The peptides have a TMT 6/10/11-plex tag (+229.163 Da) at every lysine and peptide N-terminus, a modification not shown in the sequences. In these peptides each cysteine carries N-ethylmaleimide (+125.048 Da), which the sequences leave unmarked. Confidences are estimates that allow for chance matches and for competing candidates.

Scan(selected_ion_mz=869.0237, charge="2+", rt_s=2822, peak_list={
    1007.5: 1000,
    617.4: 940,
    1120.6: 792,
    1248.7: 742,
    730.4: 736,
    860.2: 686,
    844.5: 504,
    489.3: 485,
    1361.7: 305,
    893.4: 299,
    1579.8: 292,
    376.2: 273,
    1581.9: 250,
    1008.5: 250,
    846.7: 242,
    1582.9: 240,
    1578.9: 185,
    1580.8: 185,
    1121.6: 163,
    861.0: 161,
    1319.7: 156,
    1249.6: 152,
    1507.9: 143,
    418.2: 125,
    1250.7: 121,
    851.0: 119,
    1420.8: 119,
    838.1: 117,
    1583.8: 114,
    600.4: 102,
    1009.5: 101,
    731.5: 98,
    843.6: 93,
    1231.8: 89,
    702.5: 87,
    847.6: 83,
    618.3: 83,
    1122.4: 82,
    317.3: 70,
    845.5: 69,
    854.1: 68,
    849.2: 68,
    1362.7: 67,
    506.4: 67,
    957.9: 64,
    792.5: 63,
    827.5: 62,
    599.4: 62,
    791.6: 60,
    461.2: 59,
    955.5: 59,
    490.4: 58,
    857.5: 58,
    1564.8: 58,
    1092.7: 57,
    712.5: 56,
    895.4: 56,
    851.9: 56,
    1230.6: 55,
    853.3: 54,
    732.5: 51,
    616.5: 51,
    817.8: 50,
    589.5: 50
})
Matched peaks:
- y1 +K, 376.2
- y2 +L, 489.3
- y3 +Q, 617.4
- y4 +L, 730.4
- y5 +N, 844.5
- y8 +QLY, 1248.7
- y9 +A, 1319.7
- y10 +T, 1420.8
- b1 +S, 317.3
- b2 +T, 418.2
- b6, 893.4
- b10, 1361.7
- y5-NH3, 827.5
- b9-H2O, 1230.6
- a3, 461.2
- y3-NH3 or b4-NH3, 600.4
- y6 or b7, 1007.5
- y7 or b8, 1120.6
- precursor-H2O^2, 860.2
- y2+i, 490.4
- y3+i, 618.3
- y4+i, 731.5
- y5+i, 845.5
- y8+i, 1249.6
- b10+i, 1362.7
Top hit: STAQLYNLQLK
Probability: 0.99
Mods: only the fixed ones; Molecular formula: C73[13C]8H135N17[15N]2O22; Precursor mass error: +5.2 ppm; Matched intensity: 66%; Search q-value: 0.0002; Residues the ladder does not order: Q4-Y6

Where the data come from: Source organism: Mus musculus. The protease here was trypsin. Mass spectrometer LTQ Orbitrap Velos, fragmentation CID. Expect fragment mass errors of up to 0.5 m/z.